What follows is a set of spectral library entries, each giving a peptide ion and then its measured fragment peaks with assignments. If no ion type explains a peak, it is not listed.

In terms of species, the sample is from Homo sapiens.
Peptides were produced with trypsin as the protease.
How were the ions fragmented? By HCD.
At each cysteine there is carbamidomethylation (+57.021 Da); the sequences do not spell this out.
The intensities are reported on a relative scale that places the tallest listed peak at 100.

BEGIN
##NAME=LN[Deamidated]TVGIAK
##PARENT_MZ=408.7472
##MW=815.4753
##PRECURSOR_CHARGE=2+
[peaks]
moz = 129.103, intensity = 37, ion = y1-H2O+; moz = 130.087, intensity = 14, ion = y1-NH3+; moz = 143.119, intensity = 10, ion = GI-CO internal; moz = 147.114, intensity = 31, ion = y1+; moz = 171.114, intensity = 7, ion = GI internal
moz = 200.141, intensity = 8, ion = y2-H2O+; moz = 201.125, intensity = 67, ion = a2+; moz = 218.151, intensity = 38, ion = y2+; moz = 229.119, intensity = 49, ion = b2+; moz = 258.146, intensity = 17, ion = TVG internal
moz = 312.157, intensity = 7, ion = b3-H2O+; moz = 331.235, intensity = 8, ion = y3+; moz = 373.174, intensity = 19, ion = N[Deamidated]TVG internal; moz = 388.258, intensity = 61, ion = y4+; moz = 399.742, intensity = 11, ion = precursor-H2O++
moz = 468.247, intensity = 7, ion = b5-H2O+; moz = 486.259, intensity = 7, ion = b5+; moz = 487.327, intensity = 24, ion = y5+; moz = 588.375, intensity = 100, ion = y6+; moz = 685.394, intensity = 41, ion = y7-H2O+
moz = 703.403, intensity = 78, ion = y7+
END
Conf.: 99%

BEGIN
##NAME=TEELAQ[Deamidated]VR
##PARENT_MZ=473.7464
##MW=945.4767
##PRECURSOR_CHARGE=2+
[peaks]
moz = 158.093, intensity = 3, ion = y1-NH3+; moz = 173.093, intensity = 3, ion = AQ[Deamidated]-CO internal; moz = 175.120, intensity = 11, ion = y1+; moz = 201.088, intensity = 4, ion = AQ[Deamidated] internal; moz = 203.104, intensity = 67, ion = a2+
moz = 213.088, intensity = 5, ion = b2-H2O+; moz = 215.140, intensity = 2, ion = EL-CO internal; moz = 231.099, intensity = 48, ion = b2+; moz = 241.083, intensity = 2, ion = EE-H2O internal; moz = 243.135, intensity = 1, ion = EL internal
moz = 257.162, intensity = 4, ion = y2-NH3+; moz = 259.093, intensity = 3, ion = EE internal; moz = 274.188, intensity = 29, ion = y2+; moz = 342.131, intensity = 4, ion = b3-H2O+; moz = 360.142, intensity = 15, ion = b3+
moz = 403.232, intensity = 10, ion = y3+; moz = 587.354, intensity = 44, ion = y5+; moz = 698.386, intensity = 9, ion = y6-H2O+; moz = 716.397, intensity = 100, ion = y6+; moz = 827.436, intensity = 3, ion = y7-H2O+
moz = 845.440, intensity = 9, ion = y7+
END
Conf.: 99%

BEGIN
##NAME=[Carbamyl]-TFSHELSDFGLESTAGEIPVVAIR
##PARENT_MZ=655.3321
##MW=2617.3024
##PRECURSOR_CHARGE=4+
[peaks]
moz = 187.071, intensity = 10, ion = GE internal; moz = 197.128, intensity = 20, ion = PV internal; moz = 243.133, intensity = 9, ion = EL internal; moz = 258.108, intensity = 15, ion = AGE internal; moz = 300.155, intensity = 10, ion = GLE internal
moz = 327.718, intensity = 100, ion = y6++; moz = 359.239, intensity = 20, ion = y3+; moz = 458.308, intensity = 64, ion = y4+; moz = 557.376, intensity = 29, ion = y5+; moz = 582.750, intensity = 17, ion = b10++
moz = 639.289, intensity = 13, ion = b11++; moz = 645.259, intensity = 16, ion = b5+; moz = 703.814, intensity = 8, ion = b12++; moz = 758.342, intensity = 24, ion = b6+; moz = 767.512, intensity = 18, ion = y7+
moz = 824.364, intensity = 8, ion = b15-H2O++; moz = 845.373, intensity = 10, ion = b7+; moz = 917.397, intensity = 6, ion = b17-H2O++; moz = 953.577, intensity = 29, ion = y9+; moz = 960.403, intensity = 49, ion = b8+
moz = 1024.614, intensity = 12, ion = y10+; moz = 1107.471, intensity = 22, ion = b9+; moz = 1164.491, intensity = 68, ion = b10+; moz = 1277.576, intensity = 19, ion = b11+; moz = 1406.622, intensity = 14, ion = b12+
END
Conf.: 99%